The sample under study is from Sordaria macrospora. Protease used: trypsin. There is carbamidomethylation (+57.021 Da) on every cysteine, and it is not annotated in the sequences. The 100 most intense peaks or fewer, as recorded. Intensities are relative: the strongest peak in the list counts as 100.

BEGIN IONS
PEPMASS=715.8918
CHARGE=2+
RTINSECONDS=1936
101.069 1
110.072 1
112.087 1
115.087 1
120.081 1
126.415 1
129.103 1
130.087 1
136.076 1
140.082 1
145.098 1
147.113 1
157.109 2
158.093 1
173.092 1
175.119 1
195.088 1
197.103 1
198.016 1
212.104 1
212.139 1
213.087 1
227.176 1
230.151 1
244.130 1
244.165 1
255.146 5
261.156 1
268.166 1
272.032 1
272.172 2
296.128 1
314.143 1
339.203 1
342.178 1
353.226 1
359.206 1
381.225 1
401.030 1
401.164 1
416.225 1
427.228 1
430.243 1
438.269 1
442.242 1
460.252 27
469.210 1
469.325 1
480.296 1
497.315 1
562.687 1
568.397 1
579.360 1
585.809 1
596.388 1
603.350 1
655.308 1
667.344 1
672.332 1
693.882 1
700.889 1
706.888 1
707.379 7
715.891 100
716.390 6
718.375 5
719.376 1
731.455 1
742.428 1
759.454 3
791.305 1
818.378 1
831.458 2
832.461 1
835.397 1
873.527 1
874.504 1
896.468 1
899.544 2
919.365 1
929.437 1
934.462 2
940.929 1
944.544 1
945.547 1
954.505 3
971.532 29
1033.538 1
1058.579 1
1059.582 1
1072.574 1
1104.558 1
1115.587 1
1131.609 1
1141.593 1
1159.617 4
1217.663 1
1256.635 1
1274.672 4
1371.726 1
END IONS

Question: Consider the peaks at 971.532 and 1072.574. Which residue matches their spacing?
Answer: The gap amounts to 101.042; the matching residue is threonine (T) at residue mass 101.048.

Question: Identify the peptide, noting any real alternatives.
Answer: RGLAVVYPDTSPR
Assignment confidence: firm, 99%

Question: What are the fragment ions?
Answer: 112.087 immonium R-NH3 | 136.076 immonium Y | 157.109 y1-H2O | 158.093 y1-NH3 | 175.119 y1 | 197.103 b2-NH3 | 213.087 PD internal | 255.146 y2-NH3 | 272.172 y2 | 342.178 y3-NH3 | 359.206 y3 | 381.225 b4-NH3 | 401.164 PDTS internal | 442.242 y4-H2O | 460.252 y4 | 469.325 a5 | 480.296 b5-NH3 | 497.315 b5 | 568.397 a6 | 579.360 b6-NH3 | 596.388 b6 | 655.308 y6-NH3 | 672.332 y6 | 706.888 precursor-H2O 2+ | 707.379 precursor-NH3 2+ | 715.891 precursor 2+ | 716.390 precursor 2+ isotope | 731.455 a7 | 742.428 b7-NH3 | 759.454 b7 | 818.378 y7-NH3 | 835.397 y7 | 934.462 y8 | 954.505 b9-NH3 | 971.532 b9 | 1033.538 y9 | 1072.574 b10 | 1104.558 y10 | 1131.609 a11 | 1141.593 b11-H2O | 1159.617 b11 | 1217.663 y11 | 1274.672 y12
Looks chimeric with: TAAQNIIPSSTGAAK, 2+, precursor 715.39. Ions: 147.113 y1 | 173.092 b2 | 244.130 b3 | 718.375 y8 | 831.458 y9 | 944.544 y10 | 1058.579 y11